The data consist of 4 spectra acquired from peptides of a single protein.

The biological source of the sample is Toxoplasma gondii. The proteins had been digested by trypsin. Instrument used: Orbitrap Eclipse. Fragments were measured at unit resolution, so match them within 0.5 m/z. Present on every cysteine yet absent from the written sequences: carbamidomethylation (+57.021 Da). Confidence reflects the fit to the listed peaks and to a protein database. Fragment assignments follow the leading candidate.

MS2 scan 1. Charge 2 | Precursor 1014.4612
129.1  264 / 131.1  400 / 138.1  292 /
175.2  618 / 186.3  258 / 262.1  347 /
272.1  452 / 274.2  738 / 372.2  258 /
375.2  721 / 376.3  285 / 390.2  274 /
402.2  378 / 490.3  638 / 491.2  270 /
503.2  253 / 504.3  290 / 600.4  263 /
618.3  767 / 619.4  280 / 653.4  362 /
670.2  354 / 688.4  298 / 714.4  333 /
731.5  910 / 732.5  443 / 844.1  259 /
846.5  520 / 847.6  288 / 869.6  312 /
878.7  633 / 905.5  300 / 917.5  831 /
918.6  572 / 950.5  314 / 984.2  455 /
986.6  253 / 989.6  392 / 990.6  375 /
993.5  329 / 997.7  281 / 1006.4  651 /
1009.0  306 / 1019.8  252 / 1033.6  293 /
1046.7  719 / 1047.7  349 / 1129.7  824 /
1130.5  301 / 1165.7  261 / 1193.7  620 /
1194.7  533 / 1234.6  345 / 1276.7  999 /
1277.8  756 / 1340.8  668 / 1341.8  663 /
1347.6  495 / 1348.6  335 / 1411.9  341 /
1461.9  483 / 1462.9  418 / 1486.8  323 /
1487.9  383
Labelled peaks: y1 at 175.2 | y2 at 262.1 | y3 at 375.2 | y4 at 490.3 | y5 at 618.3 | y6 at 731.5 | y7 at 846.5 | y8 at 917.5 | y9 at 1046.7 | y10 at 1193.7 | y11 at 1340.8 | y12 at 1411.9 | b2 at 274.2 | b3 at 402.2 | b4 at 503.2 | b6 at 688.4 | y5-H2O or b5-NH3 at 600.4 | y4 13C at 491.2 | y5 13C at 619.4 | y6 13C at 732.5 | y7 13C at 847.6 | y8 13C at 918.6 | y9 13C at 1047.7 | y10 13C at 1194.7 | y11 13C at 1341.8
Leading candidate: LCQTNAFM[Oxidation]EADLQDISR (secure, 99%)

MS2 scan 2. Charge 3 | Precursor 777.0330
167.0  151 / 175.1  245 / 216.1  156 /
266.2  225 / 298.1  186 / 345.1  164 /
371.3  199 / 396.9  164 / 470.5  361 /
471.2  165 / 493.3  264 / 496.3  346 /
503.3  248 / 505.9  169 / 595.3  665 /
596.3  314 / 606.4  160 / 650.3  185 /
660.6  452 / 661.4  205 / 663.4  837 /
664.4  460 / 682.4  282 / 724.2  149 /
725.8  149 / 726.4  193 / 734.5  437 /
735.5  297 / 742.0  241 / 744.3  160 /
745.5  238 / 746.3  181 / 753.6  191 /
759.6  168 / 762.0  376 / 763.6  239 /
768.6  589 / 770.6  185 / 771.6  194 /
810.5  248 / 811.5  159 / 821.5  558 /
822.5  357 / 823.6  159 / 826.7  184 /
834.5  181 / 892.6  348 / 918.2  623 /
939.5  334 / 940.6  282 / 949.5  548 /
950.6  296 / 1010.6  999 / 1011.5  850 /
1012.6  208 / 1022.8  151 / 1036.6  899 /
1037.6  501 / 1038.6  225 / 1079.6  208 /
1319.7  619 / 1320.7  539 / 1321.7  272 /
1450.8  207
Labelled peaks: y1 at 175.1 | y4 at 493.3 | y5 at 606.4 | y6 at 663.4 | y7 at 734.5 | y8 at 821.5 | y9 at 892.6 | y10 at 949.5 | y11 at 1036.6 | y14 at 1319.7 | y14²⁺ at 660.6 | b5 at 496.3 | b6 at 595.3 | b6²⁺ at 298.1 | b7 at 682.4 | b8 at 810.5 | b9 at 939.5 | b9²⁺ at 470.5 | b10 at 1010.6 | b10²⁺ at 505.9 | a11 at 1079.6 | b6 13C at 596.3 | y6 13C at 664.4 | b8 13C at 811.5 | y8 13C at 822.5 | y10 13C at 950.6 | y11 13C at 1037.6 | y14 13C at 1320.7
Leading candidate: HSEAAVSQEAPSVSGASAGLACSR (secure, 99%)

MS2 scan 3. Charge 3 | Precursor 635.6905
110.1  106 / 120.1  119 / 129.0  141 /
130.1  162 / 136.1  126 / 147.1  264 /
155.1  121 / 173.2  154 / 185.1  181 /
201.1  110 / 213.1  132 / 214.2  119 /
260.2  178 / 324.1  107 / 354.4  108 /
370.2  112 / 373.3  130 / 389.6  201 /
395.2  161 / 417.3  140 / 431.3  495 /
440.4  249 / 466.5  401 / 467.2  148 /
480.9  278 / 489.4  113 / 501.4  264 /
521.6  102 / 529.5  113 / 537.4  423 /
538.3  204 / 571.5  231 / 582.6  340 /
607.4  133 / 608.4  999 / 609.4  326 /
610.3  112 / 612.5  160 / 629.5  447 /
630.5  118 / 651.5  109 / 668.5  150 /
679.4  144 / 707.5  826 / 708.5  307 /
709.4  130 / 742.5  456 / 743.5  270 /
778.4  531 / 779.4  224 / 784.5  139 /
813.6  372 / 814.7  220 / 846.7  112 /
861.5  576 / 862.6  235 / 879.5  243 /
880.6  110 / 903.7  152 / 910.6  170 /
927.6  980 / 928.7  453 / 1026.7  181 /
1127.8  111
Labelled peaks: y1 at 147.1 | y2 at 260.2 | y3 at 373.3 | y4 at 501.4 | y5 at 629.5 | y6 at 742.5 | y7 at 813.6 | y8 at 927.6 | y9 at 1026.7 | y10 at 1127.8 | b3 at 324.1 | b4 at 395.2 | b6 at 537.4 | b7 at 608.4 | b8 at 707.5 | b8²⁺ at 354.4 | b9 at 778.4 | b10 at 879.5 | b10²⁺ at 440.4 | b13²⁺ at 582.6 | y5-NH3 at 612.5 | y8-NH3 at 910.6 | b10-H2O at 861.5 | b10-H2O²⁺ at 431.3 | b11-H2O²⁺ at 480.9 | a8 at 679.4 | Imm-H at 110.1 | b6 13C at 538.3 | b7 13C at 609.4 | y5 13C at 630.5 | b8 13C at 708.5 | y6 13C at 743.5 | b9 13C at 779.4 | y7 13C at 814.7 | b10-H2O 13C at 862.6 | b10 13C at 880.6 | y8 13C at 928.7
Leading candidate: DAHAAAAVATVNALQQLLK (secure, 99%)

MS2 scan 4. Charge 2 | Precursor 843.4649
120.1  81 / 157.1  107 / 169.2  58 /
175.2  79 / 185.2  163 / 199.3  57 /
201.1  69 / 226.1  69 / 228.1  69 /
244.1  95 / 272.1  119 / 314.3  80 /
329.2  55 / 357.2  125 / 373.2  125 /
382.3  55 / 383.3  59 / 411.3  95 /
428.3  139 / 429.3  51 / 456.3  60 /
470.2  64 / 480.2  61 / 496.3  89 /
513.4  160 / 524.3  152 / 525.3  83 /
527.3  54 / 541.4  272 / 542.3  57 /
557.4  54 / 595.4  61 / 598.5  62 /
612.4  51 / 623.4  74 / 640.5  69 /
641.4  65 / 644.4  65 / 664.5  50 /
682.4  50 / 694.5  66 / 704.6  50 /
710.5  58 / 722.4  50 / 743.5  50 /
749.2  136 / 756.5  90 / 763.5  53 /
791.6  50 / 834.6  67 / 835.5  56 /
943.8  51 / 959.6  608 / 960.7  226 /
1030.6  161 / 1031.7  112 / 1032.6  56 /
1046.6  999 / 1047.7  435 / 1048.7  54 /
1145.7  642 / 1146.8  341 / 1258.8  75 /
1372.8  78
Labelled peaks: y1 at 175.2 | y2 at 272.1 | y3 at 373.2 | y5 at 557.4 | y6 at 704.6 | y7 at 791.6 | y9 at 959.6 | y10 at 1046.6 | y11 at 1145.7 | y12 at 1258.8 | y13 at 1372.8 | b2 at 185.2 | b3 at 314.3 | b4 at 428.3 | b5 at 541.4 | b6 at 640.5 | b4-NH3 at 411.3 | b5-NH3 at 524.3 | b6-NH3 at 623.4 | b7-NH3 at 710.5 | a5 at 513.4 | a6 at 612.4 | y1-H2O or a2 at 157.1 | p-H2O²⁺ at 834.6 | Imm-F at 120.1 | b4 13C at 429.3 | b5 13C at 542.3 | y9 13C at 960.7 | y10 13C at 1047.7 | y11 13C at 1146.8
Leading candidate: ALENLVSPASFALTPR (secure, 99%)

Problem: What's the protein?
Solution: Uncharacterized protein (TGME49_247050, S8EV82).